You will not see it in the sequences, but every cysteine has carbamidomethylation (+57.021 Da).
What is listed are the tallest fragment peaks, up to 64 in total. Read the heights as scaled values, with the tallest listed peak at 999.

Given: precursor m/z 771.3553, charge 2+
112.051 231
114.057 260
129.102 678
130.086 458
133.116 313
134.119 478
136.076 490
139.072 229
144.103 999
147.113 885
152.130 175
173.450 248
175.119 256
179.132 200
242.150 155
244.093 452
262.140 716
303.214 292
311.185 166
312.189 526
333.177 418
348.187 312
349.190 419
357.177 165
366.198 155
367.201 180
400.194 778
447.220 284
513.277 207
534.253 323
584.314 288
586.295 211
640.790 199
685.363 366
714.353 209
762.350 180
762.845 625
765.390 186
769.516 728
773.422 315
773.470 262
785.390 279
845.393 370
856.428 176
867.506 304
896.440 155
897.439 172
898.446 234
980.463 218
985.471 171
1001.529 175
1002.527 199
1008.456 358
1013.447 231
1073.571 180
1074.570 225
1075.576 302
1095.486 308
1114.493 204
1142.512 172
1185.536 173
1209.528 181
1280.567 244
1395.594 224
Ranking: {"RAGDIATCYSNADK": "near certain, 99%"}
Modified residues: only the fixed ones | Elemental formula: C62H100N20O24S | Monoisotopic mass: 1540.6940 Da | Precursor mass error: +1.3 ppm | Explained intensity: 47% | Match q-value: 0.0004 | Observed mass: 1540.696 Da | Order not fixed by the main ion series: R1-D4
Ions assigned: y(1)-H2O 129.102, y(1)-NH3 130.086, Imm-Y 136.076, y(1) 147.113, int. AGD 244.093, y(2) 262.140, y(3) 333.177, int. AGDI 357.177, b(4) 400.194, y(4) 447.220, b(5) 513.277, y(5) 534.253, b(6) 584.314, b(12)^2 640.790, b(7) 685.363, parent-H2O^2 762.350, parent-NH3^2 762.845, b(8) 845.393, a(9) 980.463, b(9) 1008.456, b(10) 1095.486, y(10) 1142.512, b(11) 1209.528, b(12) 1280.567, b(13) 1395.594

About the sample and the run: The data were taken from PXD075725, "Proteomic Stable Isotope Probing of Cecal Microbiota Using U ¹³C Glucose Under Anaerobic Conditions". Sample details: organism: mouse cecal microbiota; treatment: 100% U-13C glucose labelling; medium: deoxygenated M9 medium with 0.3 g/L sodium thioglycolate; setting: anaerobic incubation. The digest was prepared with trypsin. Fragmentation by HCD; spectra measured on Orbitrap Fusion Lumos.